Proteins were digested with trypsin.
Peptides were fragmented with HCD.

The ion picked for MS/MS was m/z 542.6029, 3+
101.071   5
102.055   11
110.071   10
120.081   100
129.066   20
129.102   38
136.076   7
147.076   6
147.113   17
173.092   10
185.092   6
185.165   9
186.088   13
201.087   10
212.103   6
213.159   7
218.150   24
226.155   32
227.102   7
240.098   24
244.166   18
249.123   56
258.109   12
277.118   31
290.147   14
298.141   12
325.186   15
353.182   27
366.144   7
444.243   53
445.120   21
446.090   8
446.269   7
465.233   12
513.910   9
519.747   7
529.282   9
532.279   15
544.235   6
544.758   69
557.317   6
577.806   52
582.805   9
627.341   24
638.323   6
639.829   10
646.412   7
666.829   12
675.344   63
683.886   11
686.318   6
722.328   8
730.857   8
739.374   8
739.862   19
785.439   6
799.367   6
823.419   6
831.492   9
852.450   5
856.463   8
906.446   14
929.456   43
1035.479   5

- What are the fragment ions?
  Imm-E (102.055) | Imm-H (110.071) | Imm-F (120.081) | y1-H2O (129.102) | y1 (147.113) | y2 (218.150) | a2 (249.123) | b2 (277.118) | internal PEA (298.141) | y4 (444.243) | y11^2+ (582.805) | y12^2+ (639.829) | y13-NH3^2+ (666.829) | y13^2+ (675.344) | y14-H2O^2+ (730.857) | y14^2+ (739.862) | y7 (785.439)

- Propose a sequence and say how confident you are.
  FEANGNHAEVIPEAK
Conf.: 0.99
Runners-up: none